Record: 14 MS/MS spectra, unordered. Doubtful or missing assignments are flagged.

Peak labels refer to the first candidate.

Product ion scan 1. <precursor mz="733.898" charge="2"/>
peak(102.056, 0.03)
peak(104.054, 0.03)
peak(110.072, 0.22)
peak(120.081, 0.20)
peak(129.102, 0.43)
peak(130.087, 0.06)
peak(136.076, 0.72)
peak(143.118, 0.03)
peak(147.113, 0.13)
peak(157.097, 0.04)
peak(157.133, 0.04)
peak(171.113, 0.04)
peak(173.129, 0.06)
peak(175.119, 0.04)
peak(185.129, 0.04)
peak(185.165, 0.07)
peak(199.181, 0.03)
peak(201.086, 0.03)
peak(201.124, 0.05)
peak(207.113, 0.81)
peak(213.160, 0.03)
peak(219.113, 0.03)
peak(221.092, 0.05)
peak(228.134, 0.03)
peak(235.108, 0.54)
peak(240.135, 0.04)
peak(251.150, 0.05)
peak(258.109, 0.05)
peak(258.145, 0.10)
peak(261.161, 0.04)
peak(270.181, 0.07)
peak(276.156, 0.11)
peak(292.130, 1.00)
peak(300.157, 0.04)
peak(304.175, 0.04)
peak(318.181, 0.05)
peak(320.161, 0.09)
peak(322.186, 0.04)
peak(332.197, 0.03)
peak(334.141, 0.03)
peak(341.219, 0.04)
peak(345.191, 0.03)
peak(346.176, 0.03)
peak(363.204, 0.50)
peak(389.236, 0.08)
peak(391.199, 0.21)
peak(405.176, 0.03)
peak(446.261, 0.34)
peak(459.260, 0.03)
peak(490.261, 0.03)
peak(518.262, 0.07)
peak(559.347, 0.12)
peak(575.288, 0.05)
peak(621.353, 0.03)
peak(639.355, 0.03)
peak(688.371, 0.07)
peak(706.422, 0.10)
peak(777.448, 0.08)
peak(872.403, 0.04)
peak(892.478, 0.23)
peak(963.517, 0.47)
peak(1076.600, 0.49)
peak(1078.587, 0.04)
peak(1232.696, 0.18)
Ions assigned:
ion	m/z
imm. E	102.056
imm. F	120.081
y1-H2O	129.102
y1-NH3	130.087
imm. Y	136.076
int IG-CO	143.118
y1	147.113
int GV	157.097
int IA-CO	157.133
int IG	171.113
int IA	185.129
int VI-CO	185.165
a2	207.113
int VI	213.160
int AF	219.113
int YG	221.092
b2	235.108
int ADA	258.109
y2-H2O	258.145
int FI	261.161
int GVI	270.181
y2	276.156
b3	292.130
int IAD	300.157
int FIG	318.181
int YGV	320.161
int AFI	332.197
int DAF	334.141
int GVIA	341.219
a4	363.204
y3	389.236
b4	391.199
int ADAF	405.176
y4	446.261
y5	559.347
y7	777.448
y8	892.478
y9	963.517
y10	1076.600
y12	1232.696
Leading candidate: AYGVIADAFIGIEK - 99%
Modified residues: none; Elemental formula: C69H107N15O20; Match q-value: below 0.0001

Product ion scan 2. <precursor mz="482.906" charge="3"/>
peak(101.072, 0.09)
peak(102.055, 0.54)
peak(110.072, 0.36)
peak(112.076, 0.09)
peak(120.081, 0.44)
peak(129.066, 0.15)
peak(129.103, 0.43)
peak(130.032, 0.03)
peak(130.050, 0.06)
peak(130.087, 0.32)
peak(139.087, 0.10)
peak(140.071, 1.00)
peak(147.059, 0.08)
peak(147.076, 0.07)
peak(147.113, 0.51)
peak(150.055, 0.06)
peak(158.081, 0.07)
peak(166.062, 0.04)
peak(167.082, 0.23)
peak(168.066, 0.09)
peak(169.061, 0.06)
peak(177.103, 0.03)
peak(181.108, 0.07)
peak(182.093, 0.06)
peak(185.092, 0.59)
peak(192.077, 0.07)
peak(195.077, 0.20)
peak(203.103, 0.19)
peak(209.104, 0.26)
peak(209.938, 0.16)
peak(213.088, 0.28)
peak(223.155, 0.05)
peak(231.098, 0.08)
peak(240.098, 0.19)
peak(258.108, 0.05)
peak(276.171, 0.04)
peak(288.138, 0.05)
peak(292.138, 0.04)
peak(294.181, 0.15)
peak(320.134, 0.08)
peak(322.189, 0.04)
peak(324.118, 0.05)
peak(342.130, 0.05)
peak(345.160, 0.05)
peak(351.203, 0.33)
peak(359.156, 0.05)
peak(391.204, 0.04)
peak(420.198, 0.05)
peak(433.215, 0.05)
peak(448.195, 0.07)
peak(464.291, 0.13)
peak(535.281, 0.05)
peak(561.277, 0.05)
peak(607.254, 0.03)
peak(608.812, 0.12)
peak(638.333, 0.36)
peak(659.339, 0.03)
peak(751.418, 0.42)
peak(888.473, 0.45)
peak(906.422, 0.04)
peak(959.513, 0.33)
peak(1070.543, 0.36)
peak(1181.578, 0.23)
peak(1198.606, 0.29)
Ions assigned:
ion	m/z
imm. Q	101.072
a1	102.055
imm. H	110.072
imm. F	120.081
y1-H2O	129.103
y1-NH3	130.087
y1	147.113
int AH-CO	181.108
a2	203.103
int AH	209.104
b2-H2O	213.088
b2	231.098
int EQ-H2O	240.098
int EQ	258.108
y2-H2O	276.171
int LC[+71.0371]	288.138
y2	294.181
int AHL	322.189
b3-H2O	342.130
int C[+71.0371]LG	345.160
y3	351.203
int TEQ	359.156
y4	464.291
y10²⁺	608.812
y5	638.333
y11²⁺	659.339
y6	751.418
y7	888.473
y8	959.513
y9-NH3	1070.543
y10-H2O	1198.606
Leading candidate: ETEQAHLC[+71.0371]LGFK - 90%

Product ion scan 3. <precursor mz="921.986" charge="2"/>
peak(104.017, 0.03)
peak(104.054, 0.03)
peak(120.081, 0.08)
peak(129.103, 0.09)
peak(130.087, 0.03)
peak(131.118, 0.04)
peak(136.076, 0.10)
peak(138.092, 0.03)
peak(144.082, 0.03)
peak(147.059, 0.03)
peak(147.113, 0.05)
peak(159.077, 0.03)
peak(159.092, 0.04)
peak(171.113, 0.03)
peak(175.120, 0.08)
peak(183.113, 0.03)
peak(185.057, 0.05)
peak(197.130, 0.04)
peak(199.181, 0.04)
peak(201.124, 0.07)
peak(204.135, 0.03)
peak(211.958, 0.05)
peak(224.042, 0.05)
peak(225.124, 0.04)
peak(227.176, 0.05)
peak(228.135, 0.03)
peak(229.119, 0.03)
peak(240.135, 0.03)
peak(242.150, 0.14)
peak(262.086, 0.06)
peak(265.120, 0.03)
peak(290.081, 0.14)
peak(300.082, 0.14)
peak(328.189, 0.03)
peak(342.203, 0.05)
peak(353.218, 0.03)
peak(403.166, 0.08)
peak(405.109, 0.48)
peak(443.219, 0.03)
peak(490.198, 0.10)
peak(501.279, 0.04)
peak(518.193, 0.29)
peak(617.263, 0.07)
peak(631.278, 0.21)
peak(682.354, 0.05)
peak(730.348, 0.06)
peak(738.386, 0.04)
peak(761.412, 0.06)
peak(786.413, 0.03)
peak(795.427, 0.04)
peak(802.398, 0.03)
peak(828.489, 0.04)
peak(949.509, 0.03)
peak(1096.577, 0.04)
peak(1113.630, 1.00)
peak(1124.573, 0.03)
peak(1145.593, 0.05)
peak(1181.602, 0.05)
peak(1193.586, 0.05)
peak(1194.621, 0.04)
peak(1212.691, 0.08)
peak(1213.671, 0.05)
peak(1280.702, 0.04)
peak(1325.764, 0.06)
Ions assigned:
ion	m/z
y1-H2O	129.103
y1-NH3	130.087
y1	147.113
int VP	197.130
int IL-CO	199.181
y2-NH3	201.124
int IL	227.176
int DI	229.119
int PAA	240.135
int QI	242.150
a2	262.086
b2	290.081
int DIL	342.203
int PAAI	353.218
int C[+71.0371]DI	403.166
b3	405.109
a4	490.198
b4	518.193
b5	631.278
b6	730.348
y7	761.412
y11	1113.630
y12	1212.691
Leading candidate: DC[+71.0371]DILVPAAISNQITAK - 90%

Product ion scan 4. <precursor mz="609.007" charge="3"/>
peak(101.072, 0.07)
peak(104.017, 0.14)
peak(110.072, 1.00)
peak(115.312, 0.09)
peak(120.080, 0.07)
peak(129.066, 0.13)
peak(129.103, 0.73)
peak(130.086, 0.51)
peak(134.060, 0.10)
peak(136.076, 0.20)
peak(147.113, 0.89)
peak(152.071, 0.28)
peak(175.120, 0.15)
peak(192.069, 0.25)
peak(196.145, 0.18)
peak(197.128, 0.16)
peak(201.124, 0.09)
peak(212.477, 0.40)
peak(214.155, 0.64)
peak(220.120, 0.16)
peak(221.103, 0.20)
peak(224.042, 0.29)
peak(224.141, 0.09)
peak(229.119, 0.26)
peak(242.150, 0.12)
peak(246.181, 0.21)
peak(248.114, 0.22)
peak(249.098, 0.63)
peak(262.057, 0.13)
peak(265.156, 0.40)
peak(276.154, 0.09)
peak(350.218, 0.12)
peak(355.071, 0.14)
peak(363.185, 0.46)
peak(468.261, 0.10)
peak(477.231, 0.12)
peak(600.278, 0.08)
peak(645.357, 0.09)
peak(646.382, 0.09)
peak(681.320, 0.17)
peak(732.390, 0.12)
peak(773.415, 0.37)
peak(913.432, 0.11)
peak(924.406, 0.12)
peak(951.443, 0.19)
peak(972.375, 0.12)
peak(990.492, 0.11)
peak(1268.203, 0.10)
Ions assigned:
ion	m/z
a1	101.072
imm. H	110.072
y1-H2O	129.103
y1-NH3	130.086
y1	147.113
a2	214.155
b2-H2O	224.141
b2	242.150
int VLH	350.218
b9-H2O²⁺	468.261
y7	645.357
y9	773.415
Leading candidate: QIVLHPGAHVGAGAEAGIK - 60%

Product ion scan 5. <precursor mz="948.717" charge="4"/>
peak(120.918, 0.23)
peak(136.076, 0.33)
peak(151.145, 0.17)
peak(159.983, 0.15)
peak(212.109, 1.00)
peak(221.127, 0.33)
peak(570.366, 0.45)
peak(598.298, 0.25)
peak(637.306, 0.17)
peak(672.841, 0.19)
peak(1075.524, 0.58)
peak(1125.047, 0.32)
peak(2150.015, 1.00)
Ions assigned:
ion	m/z
imm. Y	136.076
b5	570.366
y4	598.298
y18²⁺	1075.524
y19²⁺	1125.047
y18	2150.015
Leading candidate: IPFVISC[+71.0371]QGQEAAQVGAAFALDREMDYVLPYYR - 60%

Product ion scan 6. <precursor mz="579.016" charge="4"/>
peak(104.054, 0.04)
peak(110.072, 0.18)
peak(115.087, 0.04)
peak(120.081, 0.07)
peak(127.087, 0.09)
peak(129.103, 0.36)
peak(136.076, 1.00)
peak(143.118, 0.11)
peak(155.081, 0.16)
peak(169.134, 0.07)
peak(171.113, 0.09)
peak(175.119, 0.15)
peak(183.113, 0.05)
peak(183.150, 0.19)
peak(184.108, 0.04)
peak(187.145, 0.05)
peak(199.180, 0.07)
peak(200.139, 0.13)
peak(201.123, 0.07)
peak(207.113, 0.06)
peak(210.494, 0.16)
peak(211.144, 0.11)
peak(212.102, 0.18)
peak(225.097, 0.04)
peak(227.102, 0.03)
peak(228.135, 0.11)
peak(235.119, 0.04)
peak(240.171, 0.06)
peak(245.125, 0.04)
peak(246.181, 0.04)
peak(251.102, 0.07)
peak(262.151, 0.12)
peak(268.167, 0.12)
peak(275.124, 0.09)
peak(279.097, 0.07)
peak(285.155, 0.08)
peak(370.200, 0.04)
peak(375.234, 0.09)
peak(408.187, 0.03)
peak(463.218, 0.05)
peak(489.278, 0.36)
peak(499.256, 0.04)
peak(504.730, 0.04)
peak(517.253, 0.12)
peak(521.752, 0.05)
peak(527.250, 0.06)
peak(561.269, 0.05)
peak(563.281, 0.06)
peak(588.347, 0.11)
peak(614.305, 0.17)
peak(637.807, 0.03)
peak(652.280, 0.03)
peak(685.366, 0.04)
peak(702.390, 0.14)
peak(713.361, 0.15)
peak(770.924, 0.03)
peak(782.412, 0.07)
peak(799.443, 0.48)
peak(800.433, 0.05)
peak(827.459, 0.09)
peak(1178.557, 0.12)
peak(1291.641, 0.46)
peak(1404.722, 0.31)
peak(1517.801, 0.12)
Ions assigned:
ion	m/z
imm. M	104.054
imm. H	110.072
y1	175.119
a2	200.139
b2	228.135
y7²⁺	408.187
y9²⁺	521.752
y5	563.281
Leading candidate: NLDHESSLM[+15.9949]DIINDHSSVDR - 90%
Modified residues: oxidation on M9; Elemental formula: C93H149N29O38S; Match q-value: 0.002

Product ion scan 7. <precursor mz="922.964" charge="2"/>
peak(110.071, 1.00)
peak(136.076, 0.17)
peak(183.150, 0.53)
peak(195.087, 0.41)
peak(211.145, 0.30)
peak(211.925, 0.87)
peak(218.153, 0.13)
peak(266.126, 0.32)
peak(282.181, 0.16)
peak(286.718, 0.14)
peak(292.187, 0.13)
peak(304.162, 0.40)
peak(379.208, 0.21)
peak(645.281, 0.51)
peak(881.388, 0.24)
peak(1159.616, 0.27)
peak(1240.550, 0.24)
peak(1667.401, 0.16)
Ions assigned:
ion	m/z
imm. H	110.071
b2	195.087
b3	266.126
b4	379.208
y10	1240.550
Leading candidate: HGALLIC[+71.0371]DEVIC[+71.0371]GFGR - 90%

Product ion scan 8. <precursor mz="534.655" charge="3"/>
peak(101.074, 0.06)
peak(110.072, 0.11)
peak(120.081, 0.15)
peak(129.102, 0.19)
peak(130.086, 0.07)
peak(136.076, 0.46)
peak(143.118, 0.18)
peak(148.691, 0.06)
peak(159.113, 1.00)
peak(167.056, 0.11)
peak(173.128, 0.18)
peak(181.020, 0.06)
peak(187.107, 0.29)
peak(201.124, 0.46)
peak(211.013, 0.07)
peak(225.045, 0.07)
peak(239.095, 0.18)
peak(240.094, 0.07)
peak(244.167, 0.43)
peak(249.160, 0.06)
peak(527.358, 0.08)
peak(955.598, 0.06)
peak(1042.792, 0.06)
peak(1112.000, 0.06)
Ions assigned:
ion	m/z
y1-H2O	129.102
y1-NH3	130.086
imm. Y	136.076
a2	159.113
int SL-CO	173.128
b2	187.107
int SL	201.124
y2	244.167
y5	527.358
Leading candidate: SVSLLPTTYIAIVPK - 60%

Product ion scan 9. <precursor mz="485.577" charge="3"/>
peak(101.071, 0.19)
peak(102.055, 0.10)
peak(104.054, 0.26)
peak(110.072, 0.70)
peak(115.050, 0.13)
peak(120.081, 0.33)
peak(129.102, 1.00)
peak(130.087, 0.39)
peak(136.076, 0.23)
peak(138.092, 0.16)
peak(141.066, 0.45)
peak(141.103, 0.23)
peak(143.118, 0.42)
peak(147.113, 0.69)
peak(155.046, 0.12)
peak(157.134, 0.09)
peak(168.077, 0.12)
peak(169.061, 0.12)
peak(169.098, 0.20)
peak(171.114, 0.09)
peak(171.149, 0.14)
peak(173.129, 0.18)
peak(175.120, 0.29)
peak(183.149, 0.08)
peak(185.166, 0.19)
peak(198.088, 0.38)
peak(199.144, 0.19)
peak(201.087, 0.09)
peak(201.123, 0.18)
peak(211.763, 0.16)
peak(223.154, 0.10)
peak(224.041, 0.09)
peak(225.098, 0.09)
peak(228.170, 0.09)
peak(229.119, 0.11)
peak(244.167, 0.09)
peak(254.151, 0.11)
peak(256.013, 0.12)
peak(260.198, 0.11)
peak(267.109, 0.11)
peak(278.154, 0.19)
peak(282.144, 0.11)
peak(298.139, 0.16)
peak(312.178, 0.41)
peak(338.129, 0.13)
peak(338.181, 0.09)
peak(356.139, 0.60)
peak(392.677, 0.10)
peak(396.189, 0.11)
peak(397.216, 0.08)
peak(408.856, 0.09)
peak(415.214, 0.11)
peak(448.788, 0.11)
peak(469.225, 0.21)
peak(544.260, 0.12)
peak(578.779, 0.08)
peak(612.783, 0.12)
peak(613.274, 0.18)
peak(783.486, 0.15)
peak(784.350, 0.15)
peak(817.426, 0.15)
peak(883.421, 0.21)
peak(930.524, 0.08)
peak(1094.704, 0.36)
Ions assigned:
ion	m/z
imm. Q	101.071
imm. E	102.055
imm. M	104.054
imm. H	110.072
y1-H2O	129.102
y1-NH3	130.087
a2	141.066
y1	147.113
b2	169.061
a3	254.151
y2	278.154
b3	282.144
y3	415.214
y4	544.260
y9-NH3²⁺	578.779
Leading candidate: [-17.0265]-QGLDKLVC[+71.0371]EHMK - 90%

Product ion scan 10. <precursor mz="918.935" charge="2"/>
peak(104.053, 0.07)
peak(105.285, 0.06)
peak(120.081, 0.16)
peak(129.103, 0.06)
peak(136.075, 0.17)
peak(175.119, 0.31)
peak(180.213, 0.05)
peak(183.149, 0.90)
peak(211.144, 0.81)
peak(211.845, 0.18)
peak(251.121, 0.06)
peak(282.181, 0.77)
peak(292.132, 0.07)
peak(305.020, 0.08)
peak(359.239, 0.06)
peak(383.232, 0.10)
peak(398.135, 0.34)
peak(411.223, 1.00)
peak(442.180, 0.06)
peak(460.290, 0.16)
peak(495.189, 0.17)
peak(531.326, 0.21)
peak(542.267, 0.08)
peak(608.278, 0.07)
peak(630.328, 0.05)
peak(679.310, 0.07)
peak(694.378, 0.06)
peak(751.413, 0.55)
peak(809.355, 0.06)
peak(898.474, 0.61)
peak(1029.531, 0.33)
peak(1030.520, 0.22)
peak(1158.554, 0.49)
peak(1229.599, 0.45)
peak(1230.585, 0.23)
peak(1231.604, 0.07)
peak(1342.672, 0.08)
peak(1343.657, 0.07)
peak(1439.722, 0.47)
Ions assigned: none made
Leading candidate: not identified

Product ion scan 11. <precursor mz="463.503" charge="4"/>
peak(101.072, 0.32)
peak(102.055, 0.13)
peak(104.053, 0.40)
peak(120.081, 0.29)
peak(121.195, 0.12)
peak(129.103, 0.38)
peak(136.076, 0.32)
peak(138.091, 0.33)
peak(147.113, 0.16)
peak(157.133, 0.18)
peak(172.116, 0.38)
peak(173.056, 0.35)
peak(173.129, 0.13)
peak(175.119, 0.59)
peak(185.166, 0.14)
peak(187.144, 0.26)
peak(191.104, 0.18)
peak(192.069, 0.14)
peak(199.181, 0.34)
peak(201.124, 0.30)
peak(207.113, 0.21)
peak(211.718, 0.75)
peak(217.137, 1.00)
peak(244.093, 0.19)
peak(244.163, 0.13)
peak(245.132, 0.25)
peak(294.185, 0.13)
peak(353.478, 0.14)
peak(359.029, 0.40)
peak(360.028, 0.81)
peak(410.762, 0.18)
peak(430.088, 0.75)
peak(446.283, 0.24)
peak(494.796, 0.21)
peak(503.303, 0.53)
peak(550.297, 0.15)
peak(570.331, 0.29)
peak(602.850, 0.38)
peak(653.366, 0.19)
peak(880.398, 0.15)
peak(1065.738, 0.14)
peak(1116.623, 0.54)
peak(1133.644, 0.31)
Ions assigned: none made
Leading candidate: unidentified

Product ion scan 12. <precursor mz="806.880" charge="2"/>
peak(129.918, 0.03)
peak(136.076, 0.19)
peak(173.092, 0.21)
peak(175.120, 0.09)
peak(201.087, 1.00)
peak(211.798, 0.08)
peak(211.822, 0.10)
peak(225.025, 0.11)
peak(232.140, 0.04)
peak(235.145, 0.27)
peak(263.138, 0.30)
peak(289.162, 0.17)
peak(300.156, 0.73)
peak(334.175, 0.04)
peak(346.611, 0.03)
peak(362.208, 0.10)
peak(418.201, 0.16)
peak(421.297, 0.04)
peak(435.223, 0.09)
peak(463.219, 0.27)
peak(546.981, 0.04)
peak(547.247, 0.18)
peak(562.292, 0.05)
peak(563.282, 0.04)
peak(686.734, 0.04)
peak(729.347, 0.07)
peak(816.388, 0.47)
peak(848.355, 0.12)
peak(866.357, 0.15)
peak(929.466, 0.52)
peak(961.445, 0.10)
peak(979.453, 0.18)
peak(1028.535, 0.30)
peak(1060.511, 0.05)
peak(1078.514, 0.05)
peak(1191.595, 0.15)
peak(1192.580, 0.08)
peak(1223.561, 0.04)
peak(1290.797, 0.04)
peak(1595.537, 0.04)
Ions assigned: none made
Leading candidate: no confident match

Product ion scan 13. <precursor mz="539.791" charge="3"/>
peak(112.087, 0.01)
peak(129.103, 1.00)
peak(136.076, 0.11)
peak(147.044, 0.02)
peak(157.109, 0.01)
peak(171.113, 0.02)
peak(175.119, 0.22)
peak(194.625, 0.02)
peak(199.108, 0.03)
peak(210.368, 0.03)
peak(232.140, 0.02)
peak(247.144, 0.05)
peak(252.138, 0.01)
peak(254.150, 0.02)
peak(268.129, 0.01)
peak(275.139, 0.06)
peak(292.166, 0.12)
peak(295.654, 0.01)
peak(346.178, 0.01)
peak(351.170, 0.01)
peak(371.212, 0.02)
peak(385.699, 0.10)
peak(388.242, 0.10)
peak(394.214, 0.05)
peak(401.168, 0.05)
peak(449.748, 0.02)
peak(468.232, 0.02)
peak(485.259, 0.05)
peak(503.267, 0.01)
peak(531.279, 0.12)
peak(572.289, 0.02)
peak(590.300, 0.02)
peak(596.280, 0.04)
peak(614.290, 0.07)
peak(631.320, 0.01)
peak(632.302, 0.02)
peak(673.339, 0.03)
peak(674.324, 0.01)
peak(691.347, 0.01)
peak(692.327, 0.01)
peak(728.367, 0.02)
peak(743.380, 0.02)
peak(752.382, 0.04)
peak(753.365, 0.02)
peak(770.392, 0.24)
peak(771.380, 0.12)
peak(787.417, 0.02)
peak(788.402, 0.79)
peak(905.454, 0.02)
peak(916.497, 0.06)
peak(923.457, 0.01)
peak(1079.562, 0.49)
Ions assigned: none made
Leading candidate: unassigned

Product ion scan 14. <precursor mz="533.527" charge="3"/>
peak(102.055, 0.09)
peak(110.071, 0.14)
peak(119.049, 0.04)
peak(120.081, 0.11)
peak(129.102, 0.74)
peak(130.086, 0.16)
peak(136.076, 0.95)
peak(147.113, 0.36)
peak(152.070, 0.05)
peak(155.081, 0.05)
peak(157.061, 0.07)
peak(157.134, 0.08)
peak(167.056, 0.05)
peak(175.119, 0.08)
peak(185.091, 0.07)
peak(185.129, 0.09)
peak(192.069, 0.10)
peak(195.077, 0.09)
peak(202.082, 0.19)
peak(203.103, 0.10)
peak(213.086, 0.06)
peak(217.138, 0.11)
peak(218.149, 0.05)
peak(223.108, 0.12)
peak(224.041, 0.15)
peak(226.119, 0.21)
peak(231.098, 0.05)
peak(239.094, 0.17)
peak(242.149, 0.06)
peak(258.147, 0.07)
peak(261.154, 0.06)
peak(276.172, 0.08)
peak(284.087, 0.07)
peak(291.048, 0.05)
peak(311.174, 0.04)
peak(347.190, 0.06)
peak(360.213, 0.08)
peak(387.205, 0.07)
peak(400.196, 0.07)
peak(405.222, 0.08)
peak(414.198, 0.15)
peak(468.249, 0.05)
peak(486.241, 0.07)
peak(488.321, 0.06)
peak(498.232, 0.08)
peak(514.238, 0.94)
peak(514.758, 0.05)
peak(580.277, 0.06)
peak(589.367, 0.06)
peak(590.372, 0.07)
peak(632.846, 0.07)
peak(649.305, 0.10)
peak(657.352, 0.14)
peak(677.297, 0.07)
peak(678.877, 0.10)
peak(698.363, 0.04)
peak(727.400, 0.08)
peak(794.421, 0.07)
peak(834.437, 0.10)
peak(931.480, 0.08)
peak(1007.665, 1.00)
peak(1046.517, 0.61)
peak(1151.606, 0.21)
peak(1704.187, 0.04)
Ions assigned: none made
Leading candidate: not identified

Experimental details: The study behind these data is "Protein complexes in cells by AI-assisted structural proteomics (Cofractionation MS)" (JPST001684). Organism(s): Bacillus subtilis subsp. subtilis str. 168. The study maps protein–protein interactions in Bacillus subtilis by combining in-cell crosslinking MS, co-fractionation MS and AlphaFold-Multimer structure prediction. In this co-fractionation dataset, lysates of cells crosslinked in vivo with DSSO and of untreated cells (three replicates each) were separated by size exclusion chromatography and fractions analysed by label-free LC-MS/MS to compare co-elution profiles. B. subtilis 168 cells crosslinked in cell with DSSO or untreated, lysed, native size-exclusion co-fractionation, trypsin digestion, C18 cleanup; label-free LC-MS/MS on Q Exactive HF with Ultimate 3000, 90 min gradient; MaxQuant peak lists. For digestion, trypsin was used.